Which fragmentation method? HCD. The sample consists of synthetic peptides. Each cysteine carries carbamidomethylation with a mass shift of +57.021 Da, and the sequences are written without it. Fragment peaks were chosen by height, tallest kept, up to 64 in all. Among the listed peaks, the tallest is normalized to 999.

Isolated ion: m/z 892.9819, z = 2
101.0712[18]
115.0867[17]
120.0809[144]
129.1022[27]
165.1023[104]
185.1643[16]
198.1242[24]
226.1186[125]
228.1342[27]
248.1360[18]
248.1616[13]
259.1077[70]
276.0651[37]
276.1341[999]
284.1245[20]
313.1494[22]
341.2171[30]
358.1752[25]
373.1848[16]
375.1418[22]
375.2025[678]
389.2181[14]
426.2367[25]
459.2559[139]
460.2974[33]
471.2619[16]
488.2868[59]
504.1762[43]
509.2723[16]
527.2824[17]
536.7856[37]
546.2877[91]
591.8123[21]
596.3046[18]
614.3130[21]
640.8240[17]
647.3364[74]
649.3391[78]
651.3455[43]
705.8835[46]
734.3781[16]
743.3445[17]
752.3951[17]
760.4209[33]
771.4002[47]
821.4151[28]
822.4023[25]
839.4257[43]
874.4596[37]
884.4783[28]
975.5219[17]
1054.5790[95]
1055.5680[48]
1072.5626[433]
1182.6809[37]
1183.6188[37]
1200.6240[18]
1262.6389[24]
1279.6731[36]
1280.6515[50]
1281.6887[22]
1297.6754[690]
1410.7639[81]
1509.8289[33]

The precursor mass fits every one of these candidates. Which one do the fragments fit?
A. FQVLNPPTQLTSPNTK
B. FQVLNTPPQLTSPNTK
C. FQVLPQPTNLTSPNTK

Choice C (FQVLPQPTNLTSPNTK).

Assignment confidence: 0.99
Assigned peaks:
276.1341: b_2
1297.6754: y_12
375.2025: b_3
1072.5626: y_10
120.0809: imm F
459.2559: y_4
226.1186: internal PQ
546.2877: y_5
1410.7639: y_13
649.3391: y_12^2+
647.3364: y_6
259.1077: b_2-NH3
488.2868: b_4
1280.6515: y_12-NH3
705.8835: y_13^2+
651.3455: internal PQPTNL
874.4596: y_8
536.7856: y_10^2+
1279.6731: y_12-H2O
760.4209: y_7
1509.8289: y_14
341.2171: internal QVL
228.1342: internal QV
129.1022: y_1-H2O
358.1752: b_3-NH3
426.2367: internal PTNL
198.1242: internal PQ-CO
313.1494: internal PTN
614.3130: internal PTNLTS
591.8123: y_11-H2O^2+
1200.6240: y_11
101.0712: imm Q
640.8240: y_12-NH3^2+
527.2824: internal PTNLT
471.2619: b_4-NH3
248.1616: y_2